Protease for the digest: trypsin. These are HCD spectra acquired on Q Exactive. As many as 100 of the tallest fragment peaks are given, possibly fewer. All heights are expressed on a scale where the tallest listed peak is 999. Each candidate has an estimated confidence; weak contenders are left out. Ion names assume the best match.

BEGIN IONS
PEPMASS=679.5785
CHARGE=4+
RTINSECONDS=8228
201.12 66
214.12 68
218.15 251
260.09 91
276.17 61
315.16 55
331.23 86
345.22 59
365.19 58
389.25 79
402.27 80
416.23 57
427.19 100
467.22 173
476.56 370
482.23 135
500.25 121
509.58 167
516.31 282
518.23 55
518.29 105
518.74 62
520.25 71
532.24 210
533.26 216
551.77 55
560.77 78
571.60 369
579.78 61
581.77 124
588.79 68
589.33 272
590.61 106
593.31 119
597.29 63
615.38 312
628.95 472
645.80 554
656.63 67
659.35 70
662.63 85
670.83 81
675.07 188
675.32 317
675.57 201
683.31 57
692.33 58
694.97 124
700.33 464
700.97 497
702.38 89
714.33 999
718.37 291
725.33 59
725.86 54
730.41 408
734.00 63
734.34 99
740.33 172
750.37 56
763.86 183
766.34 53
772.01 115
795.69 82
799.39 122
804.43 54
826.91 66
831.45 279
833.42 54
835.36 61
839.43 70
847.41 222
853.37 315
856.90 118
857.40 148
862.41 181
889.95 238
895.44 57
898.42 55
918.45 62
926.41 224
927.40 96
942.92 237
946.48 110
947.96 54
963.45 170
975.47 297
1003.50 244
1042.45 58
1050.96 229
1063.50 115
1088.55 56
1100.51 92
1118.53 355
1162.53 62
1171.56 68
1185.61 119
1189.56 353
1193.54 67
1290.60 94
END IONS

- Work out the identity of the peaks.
  201.12	y2-NH3
218.15	y2
331.23	y3
365.19	internal-HVQ
402.27	y4
476.56	b11^3
509.58	b12^3
520.25	b4
532.24	b8^2
533.26	b13^3
571.60	b14^3
581.77	b9^2
590.61	b15^3
597.29	y17^3
645.80	b10^2
675.07	precursor-H2O^4
675.32	precursor-NH3^4
675.57	precursor-NH3^4 iso1
683.31	b5
714.33	b11^2
740.33	b6
763.86	b12^2
772.01	b20^3
795.69	b21^3
799.39	b13^2
826.91	y16^2
856.90	b14^2
857.40	b14^2 iso1
895.44	y17^2
898.42	a7
926.41	b7
946.48	y9
1003.50	y10
1118.53	y11
1162.53	b9
1171.56	y12-H2O
1189.56	y12
1290.60	b10

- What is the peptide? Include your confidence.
  RYEAYGWHVQHVADGNTDVDAIAK (0.99)

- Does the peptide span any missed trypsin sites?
  After R1; 1 in total.

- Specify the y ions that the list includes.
  y2, y3, y4, y9, y10, y11, y12, y16 and y17.

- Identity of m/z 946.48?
  Peak at m/z 946.48, assigned y9: the last 9 residues (NTDVDAIAK), charge 1+.